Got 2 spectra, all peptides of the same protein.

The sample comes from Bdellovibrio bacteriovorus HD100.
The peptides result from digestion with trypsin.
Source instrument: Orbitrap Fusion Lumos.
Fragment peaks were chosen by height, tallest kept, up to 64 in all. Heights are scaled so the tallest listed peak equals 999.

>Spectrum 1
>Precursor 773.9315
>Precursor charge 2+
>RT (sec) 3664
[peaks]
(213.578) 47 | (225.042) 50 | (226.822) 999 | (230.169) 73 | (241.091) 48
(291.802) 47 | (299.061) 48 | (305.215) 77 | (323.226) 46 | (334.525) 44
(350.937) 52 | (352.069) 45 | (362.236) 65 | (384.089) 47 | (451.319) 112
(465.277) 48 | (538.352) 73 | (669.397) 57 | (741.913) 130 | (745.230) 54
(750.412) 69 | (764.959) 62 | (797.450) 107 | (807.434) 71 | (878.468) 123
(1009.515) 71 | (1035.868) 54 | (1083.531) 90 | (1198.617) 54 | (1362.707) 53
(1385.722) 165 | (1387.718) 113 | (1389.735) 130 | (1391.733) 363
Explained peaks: 451.319 -> y1 +K[TMTpro]; 538.352 -> y2 +S; 669.397 -> y3 +M; 797.450 -> y5 +GA; 362.236 -> b1 +[TMTpro]-G; 750.412 -> b5; 807.434 -> b6 +G; 878.468 -> b7 +A; 1009.515 -> b8 +M; 465.277 -> a2; 305.215 -> cleaved tag
Assignment: [TMTpro]-GMGSLGAMSK[TMTpro]
Confidence in the match: 99%
Alternatives: none in contention

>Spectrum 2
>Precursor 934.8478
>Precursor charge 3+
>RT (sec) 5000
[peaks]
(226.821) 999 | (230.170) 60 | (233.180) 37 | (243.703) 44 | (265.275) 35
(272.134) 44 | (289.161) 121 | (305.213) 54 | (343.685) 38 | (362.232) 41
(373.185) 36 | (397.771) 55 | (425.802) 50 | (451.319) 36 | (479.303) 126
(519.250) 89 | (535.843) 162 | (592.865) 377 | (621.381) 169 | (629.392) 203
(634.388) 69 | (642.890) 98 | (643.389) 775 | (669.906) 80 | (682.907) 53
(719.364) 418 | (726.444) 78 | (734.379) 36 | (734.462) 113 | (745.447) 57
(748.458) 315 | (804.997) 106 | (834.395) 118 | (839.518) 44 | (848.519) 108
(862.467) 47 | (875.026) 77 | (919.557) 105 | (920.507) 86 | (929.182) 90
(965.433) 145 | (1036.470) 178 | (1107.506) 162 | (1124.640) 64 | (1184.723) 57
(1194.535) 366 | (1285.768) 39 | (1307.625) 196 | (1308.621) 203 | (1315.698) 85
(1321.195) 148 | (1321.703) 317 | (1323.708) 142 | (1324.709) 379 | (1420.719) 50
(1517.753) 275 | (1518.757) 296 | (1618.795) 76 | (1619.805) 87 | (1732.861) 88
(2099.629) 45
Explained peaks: 289.161 -> y2 +NR; 519.250 -> y4 +TE; 719.364 -> y6 +TV; 834.395 -> y7 +D; 965.433 -> y8 +M; 1036.470 -> y9 +A; 1107.506 -> y10 +A; 1194.535 -> y11 +S; 1307.625 -> y12 +I; 1420.719 -> y13 +I; 1517.753 -> y14 +P; 1618.795 -> y15 +T; 1732.861 -> y16 +N; 362.232 -> b1 +[TMTpro]-G; 397.771 -> b2(2+) +K[TMTpro]; 479.303 -> b3(2+) +Y; 535.843 -> b4(2+) +L; 1184.723 -> b5 +N; 592.865 -> b5(2+); 1285.768 -> b6 +T; 643.389 -> b6(2+); 748.458 -> b8(2+) +PI; 804.997 -> b9(2+) +I; 848.519 -> b10(2+) +S; 919.557 -> b12(2+) +AA; 272.134 -> y2-17; 634.388 -> b6-18(2+); 682.907 -> b7-18(2+); 839.518 -> b10-18(2+); 875.026 -> b11-18(2+); 305.213 -> cleaved tag; 1308.621 -> y12 13C; 1518.757 -> y14 13C; 1619.805 -> y15 13C
Assignment: [TMTpro]-GK[TMTpro]YLNTPIISAAMDTVTENR
Confidence in the match: 99%
Alternatives: none in contention

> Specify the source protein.
Inosine-5'-monophosphate dehydrogenase (guaB, Q6MLD1).

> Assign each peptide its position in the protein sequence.
GKYLNTPIISAAMDTVTENR (37-56), GMGSLGAMSK (385-394).

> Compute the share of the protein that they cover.
Out of 487 residues, 30; that is 6%.